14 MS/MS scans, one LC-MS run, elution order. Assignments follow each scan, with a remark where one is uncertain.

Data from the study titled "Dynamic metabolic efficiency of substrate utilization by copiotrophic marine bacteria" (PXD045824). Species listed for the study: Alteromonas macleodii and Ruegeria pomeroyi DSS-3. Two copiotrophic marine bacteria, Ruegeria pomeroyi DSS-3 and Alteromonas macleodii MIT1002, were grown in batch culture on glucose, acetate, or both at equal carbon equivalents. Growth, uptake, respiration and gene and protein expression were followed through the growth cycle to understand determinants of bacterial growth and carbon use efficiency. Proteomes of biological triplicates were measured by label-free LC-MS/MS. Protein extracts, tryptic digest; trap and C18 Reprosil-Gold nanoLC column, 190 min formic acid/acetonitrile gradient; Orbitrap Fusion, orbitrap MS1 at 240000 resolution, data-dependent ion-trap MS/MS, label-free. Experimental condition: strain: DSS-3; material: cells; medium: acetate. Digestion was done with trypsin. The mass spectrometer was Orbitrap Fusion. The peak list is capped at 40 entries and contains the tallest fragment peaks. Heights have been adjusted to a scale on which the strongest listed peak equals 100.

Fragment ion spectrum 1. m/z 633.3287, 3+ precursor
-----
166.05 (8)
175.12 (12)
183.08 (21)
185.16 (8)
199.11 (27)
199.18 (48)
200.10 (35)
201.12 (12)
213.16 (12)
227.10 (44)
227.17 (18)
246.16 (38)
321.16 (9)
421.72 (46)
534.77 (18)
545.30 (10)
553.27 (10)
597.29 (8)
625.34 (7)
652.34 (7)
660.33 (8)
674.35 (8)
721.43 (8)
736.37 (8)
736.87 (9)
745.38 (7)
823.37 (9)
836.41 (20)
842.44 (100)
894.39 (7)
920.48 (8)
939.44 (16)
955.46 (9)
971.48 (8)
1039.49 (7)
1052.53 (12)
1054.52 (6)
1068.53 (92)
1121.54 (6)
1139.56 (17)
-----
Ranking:
* IIAETGAGQHGVATATVCAK | tentative, 60%
Fragment matches:
- 199.18: a2
- 201.12: y2-NH3
- 227.17: b2
- 321.16: y3
- 736.37: y16(2+)
- 736.87: y16(2+) isotope
- 836.41: y18(2+)
- 920.48: y10

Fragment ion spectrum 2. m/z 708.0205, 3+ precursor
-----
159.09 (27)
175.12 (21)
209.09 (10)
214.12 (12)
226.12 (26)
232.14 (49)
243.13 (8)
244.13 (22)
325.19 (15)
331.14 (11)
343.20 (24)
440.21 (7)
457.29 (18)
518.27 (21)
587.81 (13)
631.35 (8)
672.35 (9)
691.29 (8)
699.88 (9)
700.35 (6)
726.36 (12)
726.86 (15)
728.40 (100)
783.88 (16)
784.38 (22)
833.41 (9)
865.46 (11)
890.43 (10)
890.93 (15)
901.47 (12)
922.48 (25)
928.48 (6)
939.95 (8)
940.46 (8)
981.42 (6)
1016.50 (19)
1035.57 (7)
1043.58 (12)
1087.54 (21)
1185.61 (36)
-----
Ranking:
* DKVNVN[Deamidated]GGAC[Carbamidomethyl]ALGHPIGASGAR | confident, 98%
Fragment matches:
- 175.12: y1
- 214.12: internal-VN
- 226.12: b2-H2O
- 244.13: b2
- 325.19: b3-H2O
- 343.20: b3
- 440.21: b4-NH3
- 518.27: y6
- 631.35: y7
- 726.36: y16(2+)
- 726.86: y16(2+) isotope
- 728.40: y8
- 783.88: y17(2+)
- 784.38: y17(2+) isotope
- 833.41: y18(2+)
- 865.46: y9
- 890.43: y19(2+)
- 890.93: y19(2+) isotope
- 922.48: y10
- 1035.57: y11

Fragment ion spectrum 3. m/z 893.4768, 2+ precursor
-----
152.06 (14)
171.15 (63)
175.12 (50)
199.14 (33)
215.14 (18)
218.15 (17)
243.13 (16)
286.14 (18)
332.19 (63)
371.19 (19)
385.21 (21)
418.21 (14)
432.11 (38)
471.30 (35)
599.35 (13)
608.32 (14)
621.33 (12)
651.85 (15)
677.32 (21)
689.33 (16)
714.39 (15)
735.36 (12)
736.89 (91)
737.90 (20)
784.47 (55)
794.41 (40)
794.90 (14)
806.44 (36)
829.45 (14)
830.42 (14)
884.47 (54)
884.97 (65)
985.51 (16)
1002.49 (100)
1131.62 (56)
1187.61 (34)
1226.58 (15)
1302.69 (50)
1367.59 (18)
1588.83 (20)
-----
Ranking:
* VVDGLGNPIDGKGPINAK plus a sodium ion in place of a proton (+21.982 Da), site not determined | fairly confident, 90%
Fragment matches:
- 171.15: a2
- 199.14: b2
- 218.15: y2
- 286.14: internal-DGL
- 332.19: y3
- 371.19: b4
- 385.21: internal-VDGL
- 599.35: y6
- 651.85: y13(2+)
- 735.36: b8-NH3
- 736.89: y15(2+)
- 784.47: y8
- 794.41: y16(2+)
- 884.47: precursor-H2O(2+)
- 884.97: precursor-NH3(2+)
- 1002.49: b10
- 1131.62: y11
- 1187.61: b12
- 1302.69: y13

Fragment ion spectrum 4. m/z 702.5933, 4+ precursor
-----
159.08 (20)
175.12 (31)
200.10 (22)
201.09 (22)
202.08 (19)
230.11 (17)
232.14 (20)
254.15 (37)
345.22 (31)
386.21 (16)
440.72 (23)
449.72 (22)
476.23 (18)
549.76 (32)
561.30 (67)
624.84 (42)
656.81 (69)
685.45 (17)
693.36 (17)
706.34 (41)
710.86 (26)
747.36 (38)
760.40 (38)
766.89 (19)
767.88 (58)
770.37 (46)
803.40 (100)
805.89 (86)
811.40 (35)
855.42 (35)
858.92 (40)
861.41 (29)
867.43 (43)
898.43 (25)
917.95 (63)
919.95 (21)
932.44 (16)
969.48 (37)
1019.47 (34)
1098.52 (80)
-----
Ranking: no peptide assigned

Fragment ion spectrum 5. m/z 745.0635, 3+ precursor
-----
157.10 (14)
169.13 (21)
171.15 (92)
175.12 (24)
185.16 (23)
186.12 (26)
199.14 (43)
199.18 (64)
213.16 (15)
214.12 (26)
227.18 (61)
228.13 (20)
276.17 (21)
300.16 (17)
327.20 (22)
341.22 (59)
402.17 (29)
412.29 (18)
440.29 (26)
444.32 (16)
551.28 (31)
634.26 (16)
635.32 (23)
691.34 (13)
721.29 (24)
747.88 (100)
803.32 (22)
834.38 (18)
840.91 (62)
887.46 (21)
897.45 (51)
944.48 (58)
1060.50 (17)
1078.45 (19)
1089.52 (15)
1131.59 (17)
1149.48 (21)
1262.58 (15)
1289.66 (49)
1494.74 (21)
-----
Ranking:
* ILNVIGEPVD[Dehydrated]EKGPVNATETR | leaning, 80%
* ILNVIGEPVDE[Dehydrated]KGPVNATETR | doubtful, 5%
Fragment matches, taking the likeliest candidate:
- 175.12: y1
- 185.16: internal-VI-CO
- 186.12: internal-KG
- 199.18: a2
- 213.16: internal-VI
- 214.12: internal-NV
- 227.18: b2
- 228.13: internal-LN
- 276.17: y2
- 300.16: internal-IGE
- 327.20: internal-LNV
- 341.22: b3
- 412.29: a4
- 440.29: b4
- 551.28: internal-PVD[Dehydrated]EK
- 691.34: y6
- 747.88: y14(2+)
- 840.91: y16(2+)
- 887.46: y8
- 897.45: y17(2+)
- 944.48: y9
- 1494.74: y14

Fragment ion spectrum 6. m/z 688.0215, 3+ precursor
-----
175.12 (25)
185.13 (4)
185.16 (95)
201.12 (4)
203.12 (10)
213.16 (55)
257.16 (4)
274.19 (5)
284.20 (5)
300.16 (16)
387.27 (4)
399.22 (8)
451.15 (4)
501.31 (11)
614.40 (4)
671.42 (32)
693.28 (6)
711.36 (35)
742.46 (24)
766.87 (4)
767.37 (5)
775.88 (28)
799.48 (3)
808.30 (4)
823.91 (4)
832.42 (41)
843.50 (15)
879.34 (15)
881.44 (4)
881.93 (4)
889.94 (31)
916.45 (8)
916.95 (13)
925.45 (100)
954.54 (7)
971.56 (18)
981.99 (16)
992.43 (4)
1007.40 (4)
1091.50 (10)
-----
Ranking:
* VLADLEGANADQTAGINIVR and a sodium ion in place of a proton (+21.982 Da), position not fixed by the fragments | fairly confident, 90%
Fragment matches:
- 175.12: y1
- 185.13: internal-LA
- 185.16: a2
- 213.16: b2
- 257.16: y2-NH3
- 274.19: y2
- 284.20: b3
- 300.16: internal-LAD
- 387.27: y3
- 399.22: b4
- 451.15: internal-NAD[Cation:Na]Q
- 501.31: y4
- 614.40: y5
- 671.42: y6
- 711.36: y14(2+)
- 742.46: y7
- 766.87: y15-H2O(2+)
- 767.37: y15-NH3(2+)
- 775.88: y15(2+)
- 823.91: y16-NH3(2+)
- 832.42: y16(2+)
- 843.50: y8
- 889.94: y17(2+)
- 916.45: y18-H2O(2+)
- 916.95: y18-NH3(2+)
- 925.45: y18(2+)
- 954.54: y9-NH3
- 971.56: y9
- 981.99: y19(2+)
- 1091.50: b11

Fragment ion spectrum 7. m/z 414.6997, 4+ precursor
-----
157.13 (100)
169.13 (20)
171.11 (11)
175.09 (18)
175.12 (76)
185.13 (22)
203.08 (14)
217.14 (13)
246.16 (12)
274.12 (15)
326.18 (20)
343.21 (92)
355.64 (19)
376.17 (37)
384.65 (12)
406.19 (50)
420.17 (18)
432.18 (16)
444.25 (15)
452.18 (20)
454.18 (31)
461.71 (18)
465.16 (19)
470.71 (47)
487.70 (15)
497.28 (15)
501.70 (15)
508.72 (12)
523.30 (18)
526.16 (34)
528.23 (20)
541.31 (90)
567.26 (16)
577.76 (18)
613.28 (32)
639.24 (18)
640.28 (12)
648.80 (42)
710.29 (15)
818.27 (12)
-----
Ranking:
* ALMAAVDEYIPTPAR and a calcium ion in place of two protons (+37.947 Da), position not fixed by the fragments | fairly confident, 90%
Fragment matches:
- 157.13: a2
- 171.11: internal-AV
- 175.09: internal-MA-CO
- 175.12: y1
- 185.13: b2
- 203.08: internal-MA
- 246.16: y2
- 274.12: internal-MAA
- 326.18: y3-NH3
- 343.21: y3
- 444.25: y4
- 523.30: y5-H2O
- 541.31: y5
- 710.29: b7

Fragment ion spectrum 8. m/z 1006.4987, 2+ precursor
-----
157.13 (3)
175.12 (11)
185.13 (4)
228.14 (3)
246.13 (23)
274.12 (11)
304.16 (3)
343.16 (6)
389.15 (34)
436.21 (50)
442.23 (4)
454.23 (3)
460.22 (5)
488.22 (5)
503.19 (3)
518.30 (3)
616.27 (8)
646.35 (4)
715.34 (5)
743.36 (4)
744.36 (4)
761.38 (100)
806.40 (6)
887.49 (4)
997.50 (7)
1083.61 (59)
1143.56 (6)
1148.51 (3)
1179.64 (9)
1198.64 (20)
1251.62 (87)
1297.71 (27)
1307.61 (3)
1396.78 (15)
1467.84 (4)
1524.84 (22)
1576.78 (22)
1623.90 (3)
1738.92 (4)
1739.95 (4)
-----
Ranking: no peptide assigned

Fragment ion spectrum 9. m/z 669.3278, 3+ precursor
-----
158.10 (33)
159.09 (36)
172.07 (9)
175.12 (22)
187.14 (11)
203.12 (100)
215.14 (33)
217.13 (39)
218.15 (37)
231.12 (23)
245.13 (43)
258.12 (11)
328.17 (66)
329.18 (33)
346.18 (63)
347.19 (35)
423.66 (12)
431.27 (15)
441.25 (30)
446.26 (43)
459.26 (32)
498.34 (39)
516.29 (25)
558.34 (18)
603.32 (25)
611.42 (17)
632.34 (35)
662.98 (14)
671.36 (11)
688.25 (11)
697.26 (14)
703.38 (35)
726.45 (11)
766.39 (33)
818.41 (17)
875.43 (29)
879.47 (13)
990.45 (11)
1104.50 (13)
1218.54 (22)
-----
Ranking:
* MVPFTIVNGGN[Deamidated]GDAWVEAK | fairly confident, 95%
Fragment matches:
- 159.09: imm W
- 172.07: internal-NG
- 187.14: internal-TI-CO
- 203.12: a2
- 215.14: internal-TI
- 217.13: internal-PF-CO
- 218.15: y2
- 231.12: b2
- 245.13: internal-PF
- 258.12: internal-AW
- 328.17: b3
- 329.18: y3-H2O
- 346.18: internal-PFT
- 347.19: y3
- 446.26: y4
- 459.26: internal-PFTI
- 632.34: y5
- 671.36: b6-H2O
- 703.38: y6
- 818.41: y7
- 875.43: y8
- 990.45: y9
- 1104.50: y11
- 1218.54: y12

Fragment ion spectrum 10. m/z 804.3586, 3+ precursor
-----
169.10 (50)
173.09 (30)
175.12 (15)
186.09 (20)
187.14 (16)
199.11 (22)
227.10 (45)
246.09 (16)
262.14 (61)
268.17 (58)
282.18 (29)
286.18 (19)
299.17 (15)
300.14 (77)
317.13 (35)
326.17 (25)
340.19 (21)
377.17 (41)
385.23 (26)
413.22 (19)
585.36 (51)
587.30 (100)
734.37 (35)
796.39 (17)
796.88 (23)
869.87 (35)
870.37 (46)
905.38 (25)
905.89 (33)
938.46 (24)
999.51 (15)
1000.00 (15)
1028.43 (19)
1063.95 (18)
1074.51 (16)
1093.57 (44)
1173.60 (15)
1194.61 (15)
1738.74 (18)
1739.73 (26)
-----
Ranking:
* ATIANMAPEYGATC[Carbamidomethyl]GFFPIDDK + a sodium ion in place of a proton (+21.982 Da) (site open) | tentative, 40%
Fragment matches:
- 173.09: b2
- 262.14: y2
- 268.17: b3-H2O
- 286.18: b3
- 299.17: internal-IAN
- 300.14: internal-MAP
- 317.13: internal-ANM
- 326.17: internal-PID
- 377.17: y3
- 587.30: y5
- 734.37: y6
- 869.87: y15(2+)
- 870.37: y15(2+) isotope
- 905.38: y16(2+)
- 905.89: y16(2+) isotope
- 938.46: y8
- 1738.74: y15
- 1739.73: y15 isotope

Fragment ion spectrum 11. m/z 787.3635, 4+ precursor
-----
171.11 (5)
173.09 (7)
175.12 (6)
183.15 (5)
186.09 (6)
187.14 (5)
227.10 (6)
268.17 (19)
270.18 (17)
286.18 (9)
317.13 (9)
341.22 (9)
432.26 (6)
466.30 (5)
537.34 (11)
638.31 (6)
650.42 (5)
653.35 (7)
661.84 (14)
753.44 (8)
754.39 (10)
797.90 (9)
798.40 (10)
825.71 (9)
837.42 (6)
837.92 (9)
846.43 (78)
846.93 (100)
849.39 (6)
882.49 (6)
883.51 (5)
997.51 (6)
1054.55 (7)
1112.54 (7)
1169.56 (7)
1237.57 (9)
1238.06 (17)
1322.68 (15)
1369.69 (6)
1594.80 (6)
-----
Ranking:
* ATIANMAPEYGATC[Carbamidomethyl]GFFPIDDKTLAYMR plus a sodium ion in place of a proton (+21.982 Da), site not determined | tentative, 40%
Fragment matches:
- 173.09: b2
- 175.12: y1
- 268.17: b3-H2O
- 286.18: b3
- 317.13: internal-ANM
- 653.35: y5
- 661.84: y11(2+)
- 754.39: y6
- 837.42: y14(2+)
- 837.92: y14(2+) isotope
- 882.49: y7
- 997.51: y8
- 1112.54: y9
- 1237.57: y21(2+)
- 1238.06: y21(2+) isotope
- 1322.68: y11

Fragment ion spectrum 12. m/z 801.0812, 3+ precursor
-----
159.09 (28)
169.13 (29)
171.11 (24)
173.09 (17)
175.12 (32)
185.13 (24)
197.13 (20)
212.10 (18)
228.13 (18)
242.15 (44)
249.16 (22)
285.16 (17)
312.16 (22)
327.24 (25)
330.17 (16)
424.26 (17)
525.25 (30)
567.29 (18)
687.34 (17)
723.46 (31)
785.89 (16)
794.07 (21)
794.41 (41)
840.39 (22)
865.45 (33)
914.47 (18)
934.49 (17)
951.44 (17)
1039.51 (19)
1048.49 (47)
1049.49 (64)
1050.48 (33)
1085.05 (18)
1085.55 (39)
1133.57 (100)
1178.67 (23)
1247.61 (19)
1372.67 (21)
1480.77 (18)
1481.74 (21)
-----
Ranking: unidentified

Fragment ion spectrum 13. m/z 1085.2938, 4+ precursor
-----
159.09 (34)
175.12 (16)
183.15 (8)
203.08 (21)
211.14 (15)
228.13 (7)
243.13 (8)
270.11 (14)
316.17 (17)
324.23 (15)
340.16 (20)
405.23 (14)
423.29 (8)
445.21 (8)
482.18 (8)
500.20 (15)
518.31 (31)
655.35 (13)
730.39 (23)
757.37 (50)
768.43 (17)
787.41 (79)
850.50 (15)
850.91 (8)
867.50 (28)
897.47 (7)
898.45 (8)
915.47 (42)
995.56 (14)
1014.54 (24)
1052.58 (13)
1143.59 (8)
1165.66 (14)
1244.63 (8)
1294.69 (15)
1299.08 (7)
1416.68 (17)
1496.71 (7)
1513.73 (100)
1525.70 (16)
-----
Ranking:
* AMLEPILVQGIEPGGQLTTTTEVENW[Oxidation]PGDTEVQGPDLMVR at M+1 | tentative, 55%
* AMLEPILVQGIEP[Oxidation]GGQLTTTTEVENWPGDTEVQGPDLMVR at M+1 | tentative, 45%
Fragment matches, taking the likeliest candidate:
- 159.09: imm W
- 175.12: y1
- 183.15: internal-PI-CO
- 203.08: b2
- 211.14: internal-PI
- 228.13: internal-VQ
- 243.13: internal-LE
- 270.11: internal-PGD
- 316.17: b3
- 324.23: internal-PIL
- 340.16: internal-PGGQ
- 405.23: y3
- 423.29: internal-PILV
- 445.21: b4
- 500.20: internal-PGDTE
- 518.31: y4
- 655.35: b6
- 730.39: y6
- 757.37: y14(2+)
- 768.43: b7
- 787.41: y7
- 867.50: b8
- 897.47: y8-H2O
- 898.45: y8-NH3
- 915.47: y8
- 995.56: b9
- 1014.54: y9
- 1052.58: b10
- 1143.59: y10
- 1165.66: b11
- 1244.63: y11
- 1294.69: b12
- 1416.68: y13
- 1496.71: y14-NH3
- 1513.73: y14

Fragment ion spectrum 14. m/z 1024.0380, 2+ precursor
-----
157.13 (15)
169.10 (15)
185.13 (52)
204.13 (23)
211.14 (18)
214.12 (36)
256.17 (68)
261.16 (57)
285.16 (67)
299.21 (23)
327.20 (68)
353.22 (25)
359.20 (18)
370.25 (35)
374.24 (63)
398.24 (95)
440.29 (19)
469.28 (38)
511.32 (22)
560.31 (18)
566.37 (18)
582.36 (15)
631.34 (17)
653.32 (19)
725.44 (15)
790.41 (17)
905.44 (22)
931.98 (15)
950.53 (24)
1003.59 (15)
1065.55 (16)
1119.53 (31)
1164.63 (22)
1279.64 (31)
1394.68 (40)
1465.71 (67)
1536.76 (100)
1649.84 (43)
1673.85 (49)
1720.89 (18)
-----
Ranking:
* IAAAALAADDVDALLAADLGGK with a sodium ion in place of a proton (+21.982 Da) (unlocalised) | fairly confident, 90%
Fragment matches:
- 157.13: a2
- 185.13: b2
- 204.13: y2
- 214.12: internal-AAA
- 256.17: b3
- 261.16: y3
- 285.16: internal-AAAA
- 299.21: a4
- 327.20: b4
- 370.25: a5
- 374.24: y4
- 398.24: b5
- 511.32: b6
- 560.31: y6
- 582.36: b7
- 631.34: y7
- 790.41: b9
- 905.44: b10
- 931.98: y20(2+)
- 1119.53: b12
- 1394.68: y14
- 1465.71: y15
- 1536.76: y16
- 1649.84: y17
- 1673.85: b18
- 1720.89: y18